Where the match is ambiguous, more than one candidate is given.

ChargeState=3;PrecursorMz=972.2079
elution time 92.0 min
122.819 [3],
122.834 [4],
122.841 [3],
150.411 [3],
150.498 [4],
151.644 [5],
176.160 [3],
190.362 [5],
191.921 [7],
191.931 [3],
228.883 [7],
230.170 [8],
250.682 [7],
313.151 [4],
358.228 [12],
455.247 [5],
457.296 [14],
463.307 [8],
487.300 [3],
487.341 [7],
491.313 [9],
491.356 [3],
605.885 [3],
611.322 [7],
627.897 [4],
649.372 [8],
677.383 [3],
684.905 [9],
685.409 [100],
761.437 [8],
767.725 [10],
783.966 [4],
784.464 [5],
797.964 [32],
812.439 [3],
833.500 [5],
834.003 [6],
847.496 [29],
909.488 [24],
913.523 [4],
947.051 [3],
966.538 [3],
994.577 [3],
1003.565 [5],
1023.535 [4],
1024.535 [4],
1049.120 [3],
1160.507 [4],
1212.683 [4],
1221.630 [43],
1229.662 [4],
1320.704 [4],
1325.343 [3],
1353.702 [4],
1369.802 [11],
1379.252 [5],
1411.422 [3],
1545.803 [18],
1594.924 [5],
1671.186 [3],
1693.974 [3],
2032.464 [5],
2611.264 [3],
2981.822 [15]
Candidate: [TMT6plex]-QVPIK[TMT6plex]ETDPQVPTNPYGESK[TMT6plex] [99%]
Theoretical neutral mass: 2913.6056 Da
Peak annotations: intact tag 230.170; internal PTN 313.151; b_1 358.228; y_6²⁺ 455.247; b_2 457.296; y_2 463.307; y_9²⁺ 611.322; b_7²⁺ 627.897; y_4 649.372; b_8²⁺ 685.409; b_10²⁺ 797.964; y_5 812.439; b_11²⁺ 847.496; y_6 909.488; internal PIK[TMT6plex]ETD 913.523; parent-NH3³⁺ 966.538; b_14-H2O²⁺ 994.577; b_14²⁺ 1003.565; y_7 1023.535; y_7 13C 1024.535; y_9 1221.630; y_18²⁺ 1229.662; y_10 1320.704; b_8 1369.802; y_12 1545.803; b_10 1594.924; b_11 1693.974

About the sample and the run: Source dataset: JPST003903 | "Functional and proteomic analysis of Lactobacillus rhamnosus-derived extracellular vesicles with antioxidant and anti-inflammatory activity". The sample comes from Lacticaseibacillus rhamnosus. The study compares the proteomes of naturally secreted extracellular vesicles (EVs) and artificially generated cell-derived vesicles (CDVs) from a water kefir isolate of Lactobacillus rhamnosus. The vesicle types were also compared in antioxidant and anti-inflammatory cell assays. Six samples were TMT 6-plex labelled and pooled into one LC-MS/MS run. Proteolysis: trypsin. MS/MS fragmentation: HCD.